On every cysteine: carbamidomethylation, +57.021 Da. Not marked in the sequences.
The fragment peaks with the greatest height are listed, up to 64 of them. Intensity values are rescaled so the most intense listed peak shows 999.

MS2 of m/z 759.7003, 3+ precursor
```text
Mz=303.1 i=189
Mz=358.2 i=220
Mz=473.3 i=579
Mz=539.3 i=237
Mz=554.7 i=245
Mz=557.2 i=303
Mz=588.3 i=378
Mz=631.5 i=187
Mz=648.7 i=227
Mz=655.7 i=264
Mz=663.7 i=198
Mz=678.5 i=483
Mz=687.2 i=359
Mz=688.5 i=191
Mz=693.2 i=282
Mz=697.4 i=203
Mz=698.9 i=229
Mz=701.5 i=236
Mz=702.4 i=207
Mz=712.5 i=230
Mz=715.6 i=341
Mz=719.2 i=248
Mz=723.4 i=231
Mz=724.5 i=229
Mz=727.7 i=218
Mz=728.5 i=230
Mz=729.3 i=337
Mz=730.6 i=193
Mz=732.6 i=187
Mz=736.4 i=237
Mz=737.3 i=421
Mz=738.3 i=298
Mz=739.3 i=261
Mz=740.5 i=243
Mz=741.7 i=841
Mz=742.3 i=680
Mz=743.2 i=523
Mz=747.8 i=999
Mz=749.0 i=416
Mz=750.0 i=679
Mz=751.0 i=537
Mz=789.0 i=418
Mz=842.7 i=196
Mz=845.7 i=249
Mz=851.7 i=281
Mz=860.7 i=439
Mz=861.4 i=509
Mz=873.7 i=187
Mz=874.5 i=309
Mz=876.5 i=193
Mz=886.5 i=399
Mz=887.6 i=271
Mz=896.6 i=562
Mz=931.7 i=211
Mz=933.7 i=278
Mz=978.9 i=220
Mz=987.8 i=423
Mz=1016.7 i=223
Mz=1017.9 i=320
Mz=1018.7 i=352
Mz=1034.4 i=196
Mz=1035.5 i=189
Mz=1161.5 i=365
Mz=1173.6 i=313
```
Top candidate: GTVDLAGTDEETTTQGLDGLGAR
How sure: probable
Calculated mass: 2276.0768 Da
Mass error: +1.0 ppm
Share of listed intensity explained: 26%
Cleavages seen: 9 of 22
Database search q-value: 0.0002
Protein: Fructose-bisphosphate aldolase (KP509_13G046200, A0A8T2TD91)
Position in protein: 106-128
Stretches of unproven order: G1-L5, G7-T14, Q15-G16, A22-R23
Annotation: 303.1 (y3) | 473.3 (y5) | 539.3 (b6-H2O) | 557.2 (b6) | 588.3 (y6) | 697.4 (b8-H2O) | 701.5 (y7) | 789.0 (b16 2+) | 845.7 (b17 2+) | 861.4 (y17 2+) | 886.5 (y9) | 887.6 (y9 M+1) | 896.6 (y18 2+) | 931.7 (b19 2+) | 987.8 (b20 2+) | 1016.7 (b21 2+)

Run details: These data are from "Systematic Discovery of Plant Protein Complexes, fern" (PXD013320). In terms of species, the sample is from Ceratopteris richardii. Experimental condition: run type: fraction series; material: frond extract; extract: native extract, size exclusion chromatography. The peptides result from digestion with trypsin. Data acquired on Orbitrap Fusion. The fragment scans are low resolution (about ±0.5 m/z).